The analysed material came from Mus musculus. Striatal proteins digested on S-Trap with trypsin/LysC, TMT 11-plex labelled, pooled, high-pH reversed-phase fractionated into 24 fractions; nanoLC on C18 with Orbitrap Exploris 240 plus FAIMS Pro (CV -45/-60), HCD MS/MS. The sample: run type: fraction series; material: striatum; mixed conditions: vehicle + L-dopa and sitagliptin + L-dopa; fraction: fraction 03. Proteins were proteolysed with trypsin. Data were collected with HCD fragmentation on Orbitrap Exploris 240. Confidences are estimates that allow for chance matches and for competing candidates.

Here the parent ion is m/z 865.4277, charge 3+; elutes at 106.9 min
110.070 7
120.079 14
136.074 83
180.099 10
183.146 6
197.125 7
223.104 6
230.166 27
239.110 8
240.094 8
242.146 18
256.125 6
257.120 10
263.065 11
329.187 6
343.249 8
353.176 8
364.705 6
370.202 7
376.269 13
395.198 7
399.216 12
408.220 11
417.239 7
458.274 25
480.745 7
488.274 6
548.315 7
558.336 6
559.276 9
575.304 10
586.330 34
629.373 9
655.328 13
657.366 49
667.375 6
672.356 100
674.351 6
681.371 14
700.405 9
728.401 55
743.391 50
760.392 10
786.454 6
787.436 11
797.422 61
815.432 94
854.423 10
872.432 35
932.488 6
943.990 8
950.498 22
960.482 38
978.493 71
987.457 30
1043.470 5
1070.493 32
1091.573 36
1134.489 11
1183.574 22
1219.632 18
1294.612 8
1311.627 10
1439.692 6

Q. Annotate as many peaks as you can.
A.
136.074  imm Y
230.166  whole tag
242.146  LQ internal
256.125  APS internal
257.120  QQ internal
263.065  M[+15.9949]D internal
343.249  b1
370.202  LQQ internal
417.239  y3
458.274  b2
488.274  y4
558.336  a3
575.304  y5
586.330  b3
629.373  a4
655.328  y6-NH3
657.366  b4
672.356  y6
700.405  a5
728.401  b5
743.391  y7
787.436  a6
797.422  b6-H2O
815.432  b6
854.423  y8-H2O
872.432  y8
950.498  a7
960.482  b7-H2O
978.493  b7
987.457  y9
1070.493  y10-CH4SO
1091.573  b8
1134.489  y10
1183.574  y11-CH4SO
1219.632  b9
1311.627  y12-CH4SO
1439.692  y13-CH4SO

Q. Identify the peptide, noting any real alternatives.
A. [+229.1629]-LDQAASYLQQLM[+15.9949]DEAPSAREL
Confidence in the match: almost certain

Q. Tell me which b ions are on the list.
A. b1, b2, b3, b4, b5, b6, b7, b8 and b9.

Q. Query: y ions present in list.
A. y3, y4, y5, y6, y7, y8, y9 and y10.

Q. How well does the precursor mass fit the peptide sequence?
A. Computed m/z 865.4372, giving -10.9 ppm error.

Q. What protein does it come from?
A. Valine--tRNA ligase, mitochondrial (Vars2, Q3U2A8), residues 1040 to 1060.